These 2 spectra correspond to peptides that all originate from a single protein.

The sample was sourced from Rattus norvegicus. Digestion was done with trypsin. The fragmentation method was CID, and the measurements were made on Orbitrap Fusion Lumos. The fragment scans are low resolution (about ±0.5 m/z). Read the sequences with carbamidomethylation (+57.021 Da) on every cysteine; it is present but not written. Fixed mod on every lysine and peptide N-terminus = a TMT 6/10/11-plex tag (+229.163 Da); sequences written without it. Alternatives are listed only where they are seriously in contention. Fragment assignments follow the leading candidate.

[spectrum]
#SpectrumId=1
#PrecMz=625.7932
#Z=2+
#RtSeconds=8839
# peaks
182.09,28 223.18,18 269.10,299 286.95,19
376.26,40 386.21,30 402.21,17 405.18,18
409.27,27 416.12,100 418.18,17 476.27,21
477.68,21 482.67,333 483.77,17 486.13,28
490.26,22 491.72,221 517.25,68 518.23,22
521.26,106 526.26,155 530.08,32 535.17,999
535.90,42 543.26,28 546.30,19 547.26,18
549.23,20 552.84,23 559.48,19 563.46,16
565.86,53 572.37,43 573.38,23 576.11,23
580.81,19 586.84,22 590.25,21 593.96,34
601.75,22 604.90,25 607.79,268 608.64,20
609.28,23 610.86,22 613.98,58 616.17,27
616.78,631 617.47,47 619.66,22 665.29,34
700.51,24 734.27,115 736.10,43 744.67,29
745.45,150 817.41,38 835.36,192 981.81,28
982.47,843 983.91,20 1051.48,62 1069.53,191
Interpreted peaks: 982.47 b6, 616.78 prec-H2O++, 269.10 y2, 835.36 b5, 1069.53 b7, 734.27 b4, 416.12 y3, 517.25 y4, 1051.48 b7-H2O, 817.41 b5-H2O, 182.09 y1, 518.23 y4 isotope, 476.27 b2
Suggested sequence: VM[Oxidation]EETFSY [99%]

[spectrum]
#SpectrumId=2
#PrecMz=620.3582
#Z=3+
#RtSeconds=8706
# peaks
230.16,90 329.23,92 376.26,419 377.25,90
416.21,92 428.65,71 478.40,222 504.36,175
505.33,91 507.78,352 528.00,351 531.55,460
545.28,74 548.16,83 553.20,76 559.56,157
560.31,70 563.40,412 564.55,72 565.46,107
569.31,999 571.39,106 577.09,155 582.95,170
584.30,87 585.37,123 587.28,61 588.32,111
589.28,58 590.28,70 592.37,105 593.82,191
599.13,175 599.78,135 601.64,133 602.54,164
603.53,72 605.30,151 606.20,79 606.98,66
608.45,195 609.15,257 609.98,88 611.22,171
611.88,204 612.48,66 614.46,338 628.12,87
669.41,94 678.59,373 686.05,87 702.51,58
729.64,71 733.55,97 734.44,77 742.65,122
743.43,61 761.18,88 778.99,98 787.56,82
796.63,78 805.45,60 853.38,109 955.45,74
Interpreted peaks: 376.26 y1, 563.40 b9++, 678.59 b11++, 528.00 b8++, 614.46 prec-H2O+++, 478.40 b7++, 504.36 y2, 605.30 y3, 742.65 b12++, 588.32 y3-NH3, 733.55 b12-H2O++, 669.41 b11-H2O++, 377.25 y1 isotope, 628.12 b10++, 584.30 b3-NH3, 606.20 y3 isotope, 955.45 b7, 428.65 b6++, 587.28 y3-H2O, 805.45 y5
Suggested sequence: NEQLAAVVAETQK [99%]

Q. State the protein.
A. Arginase-1 (Arg1, P07824).

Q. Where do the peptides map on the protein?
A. NEQLAAVVAETQK (77-89), VMEETFSY (211-218).

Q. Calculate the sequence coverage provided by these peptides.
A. 7%, that is 21 of 323 residues.